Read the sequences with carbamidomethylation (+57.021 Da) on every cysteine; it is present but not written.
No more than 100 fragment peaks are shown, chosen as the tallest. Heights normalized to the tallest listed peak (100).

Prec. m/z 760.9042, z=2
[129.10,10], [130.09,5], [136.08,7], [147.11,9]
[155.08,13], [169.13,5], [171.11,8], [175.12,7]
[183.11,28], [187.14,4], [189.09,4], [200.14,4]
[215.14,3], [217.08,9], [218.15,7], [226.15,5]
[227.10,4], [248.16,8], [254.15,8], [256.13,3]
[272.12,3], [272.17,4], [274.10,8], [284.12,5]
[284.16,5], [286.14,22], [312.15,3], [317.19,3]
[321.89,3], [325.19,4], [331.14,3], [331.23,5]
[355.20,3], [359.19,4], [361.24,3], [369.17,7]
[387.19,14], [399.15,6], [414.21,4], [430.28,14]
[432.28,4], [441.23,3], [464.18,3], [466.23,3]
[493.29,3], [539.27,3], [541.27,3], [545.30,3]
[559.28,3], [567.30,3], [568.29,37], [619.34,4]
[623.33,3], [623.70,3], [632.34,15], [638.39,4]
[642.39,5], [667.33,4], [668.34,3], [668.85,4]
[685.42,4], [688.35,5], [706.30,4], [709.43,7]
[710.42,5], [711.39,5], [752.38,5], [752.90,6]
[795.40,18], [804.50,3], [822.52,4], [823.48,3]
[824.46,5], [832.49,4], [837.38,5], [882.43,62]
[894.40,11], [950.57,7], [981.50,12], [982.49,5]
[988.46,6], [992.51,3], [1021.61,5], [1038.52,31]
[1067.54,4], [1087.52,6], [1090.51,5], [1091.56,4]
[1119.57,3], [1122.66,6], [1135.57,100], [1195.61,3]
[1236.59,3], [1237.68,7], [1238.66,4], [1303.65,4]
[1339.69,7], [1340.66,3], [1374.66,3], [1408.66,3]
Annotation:
129.10  y1-H2O
130.09  y1-NH3
147.11  y1
155.08  b2
200.14  y2-H2O
218.15  y2
256.13  a3
284.12  b3
331.23  y3
399.15  b4
619.34  y12²⁺
638.39  y6
709.43  y7
752.38  parent-NH3²⁺
822.52  y8
950.57  y9
1021.61  y10
1122.66  y11
1237.68  y12
1303.65  b13
Rank 1: GPEDTAQLAHAVLAK (90%)
Modified residues: none; Elemental formula: C66H109N19O22; Bonds covered: 11 of 14; From protein: Syntaxin-binding protein 2 (STXBP2, Q15833); Location: 194-208; Order not shown by the fragments: G1-P2, H10-V12
Another precursor seems to contribute: LGDTPGVSYSDIAAR (2+, m/z 761.38): b2 171.11, y1 175.12, b3 286.14, y3 317.19, b4 387.19, y4 430.28, y5 545.30, y6 632.34, y7 795.40, y8 882.43, y9 981.50, y10 1038.52, y11 1135.57, y14 1408.66

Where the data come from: Sample source (organism): Homo sapiens. The sample: material: retinal pigment epithelium, organelle-enriched fraction; clinical group: early AMD (Minnesota Grading System stage 2). Digestion: trypsin. The peptides were measured on Orbitrap Fusion Lumos.